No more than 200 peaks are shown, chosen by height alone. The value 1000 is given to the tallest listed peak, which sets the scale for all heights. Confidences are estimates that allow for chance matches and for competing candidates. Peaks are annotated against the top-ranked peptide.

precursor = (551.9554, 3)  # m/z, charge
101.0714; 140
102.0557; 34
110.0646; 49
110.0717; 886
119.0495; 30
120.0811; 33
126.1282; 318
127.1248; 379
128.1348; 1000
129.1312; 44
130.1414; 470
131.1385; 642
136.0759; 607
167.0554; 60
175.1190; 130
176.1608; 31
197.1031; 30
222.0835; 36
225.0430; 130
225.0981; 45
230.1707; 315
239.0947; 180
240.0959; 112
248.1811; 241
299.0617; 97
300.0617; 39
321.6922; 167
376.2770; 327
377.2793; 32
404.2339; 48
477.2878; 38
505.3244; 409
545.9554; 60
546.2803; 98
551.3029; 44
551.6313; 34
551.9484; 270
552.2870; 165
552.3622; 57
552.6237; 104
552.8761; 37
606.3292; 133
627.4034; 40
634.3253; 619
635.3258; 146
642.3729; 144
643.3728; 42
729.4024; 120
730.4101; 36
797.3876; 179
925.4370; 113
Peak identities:
101.0714	immonium Q
102.0557	immonium E
110.0717	immonium H
126.1282	reporter ion
127.1248	reporter ion
128.1348	reporter ion
129.1312	reporter ion
130.1414	reporter ion
131.1385	reporter ion
136.0759	immonium Y
197.1031	internal SH-CO
225.0981	internal SH
230.1707	intact tag
321.6922	y3++
376.2770	y1
377.2793	y1 M+1
404.2339	b2
477.2878	a3
505.3244	y2
545.9554	precursor-H2O+++
546.2803	precursor-NH3+++
606.3292	a4
634.3253	b4
635.3258	b4 M+1
642.3729	y3
643.3728	y3 M+1
729.4024	y4
730.4101	y4 M+1
797.3876	b5
925.4370	b6
Suggested sequence: (+229.16)-SSTEYQSHEK(+229.16) [99%]
Modifications: a TMT 6/10/11-plex tag on the N-terminus and a TMT 6/10/11-plex tag on K10 | Theoretical neutral mass: 1652.8412 Da | Error: +1.9 ppm | Explained intensity: 80% | Observed mass: 1652.844 Da | Residues whose order the peaks leave open: S1-S2, T3-E4

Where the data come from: Sample origin: Felis catus. The sample: material: serum. enzyme=trypsin. Instrument = Q Exactive.